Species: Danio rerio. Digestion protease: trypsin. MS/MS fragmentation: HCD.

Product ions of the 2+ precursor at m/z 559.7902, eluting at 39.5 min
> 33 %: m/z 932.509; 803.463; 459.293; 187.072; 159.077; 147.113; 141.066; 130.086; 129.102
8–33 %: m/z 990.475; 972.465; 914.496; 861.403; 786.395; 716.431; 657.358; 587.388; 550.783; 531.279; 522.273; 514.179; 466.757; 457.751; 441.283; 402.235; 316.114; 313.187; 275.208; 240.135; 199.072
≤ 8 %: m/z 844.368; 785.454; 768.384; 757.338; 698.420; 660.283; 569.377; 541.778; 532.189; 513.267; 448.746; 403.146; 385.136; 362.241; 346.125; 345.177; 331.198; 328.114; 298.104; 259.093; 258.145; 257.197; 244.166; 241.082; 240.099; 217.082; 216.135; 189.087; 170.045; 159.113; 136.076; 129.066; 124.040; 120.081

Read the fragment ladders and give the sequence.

With a charge of 2+, the precursor at m/z 559.7902 amounts to 1117.566 Da as a neutral molecule.

The y ions, taken from the C-terminus, build up from water plus a proton (19.018):
y1 147.113: +128.095 = K
y2 275.208: +128.095 = K
y3 362.241: +87.033 = S
y4 459.293: +97.052 = P
y5 587.388: +128.095 = K
y6 716.431: +129.043 = E
y7 803.463: +87.032 = S
y8 932.509: +129.046 = E
Final y -> MH+: 186.06 = a gap that may be W, or A + D, or E + G (this step gives no order)

Here is the b series, read from the N-terminus and starting from a proton (1.007):
b? 187.072: +186.065 = a gap that may be W, or A + D, or E + G (this step gives no order)
b? 316.114: +129.042 = E
b? 403.146: +87.032 = S
b? 532.189: +129.043 = E
b? 660.283: +128.094 = K
b? 757.338: +97.055 = P
b? 844.368: +87.030 = S
b? 972.465: +128.097 = K
Last b -> MH+ - H2O (whole peptide): 128.10 = K

Sequence with mass gaps: <gap 186.065>ESEKPSKK.

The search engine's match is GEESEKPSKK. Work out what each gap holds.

Gap 186.065 -> GE (186.064)
Total: 1117.562 Da calculated, 1117.566 Da from the precursor.

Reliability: 99%
Explained peaks:
mz,ion
147.113,y1
275.208,y2
362.241,y3
459.293,y4
587.388,y5
716.431,y6
803.463,y7
402.235,y7(2+)
932.509,y8
466.757,y8(2+)
531.279,y9(2+)
187.072,b2
316.114,b3
403.146,b4
532.189,b5
660.283,b6
757.338,b7
844.368,b8
972.465,b9
129.102,y1-H2O
130.086,y1-NH3
257.197,y2-H2O
441.283,y4-H2O
569.377,y5-H2O
698.420,y6-H2O
785.454,y7-H2O
914.496,y8-H2O
457.751,y8-H2O(2+)
522.273,y9-H2O(2+)
298.104,b3-H2O
385.136,b4-H2O
514.179,b5-H2O
159.077,a2
550.783,precursor-H2O(2+)
189.087,int(ES-CO)
199.072,int(ES-H2O)
216.135,int(SK)
217.082,int(ES)
240.135,int(EK-H2O)
241.082,int(EE-H2O)
258.145,int(EK)
259.093,int(EE)
313.187,int(KPS)
328.114,int(EES-H2O)
345.177,int(SEK)
346.125,int(EES)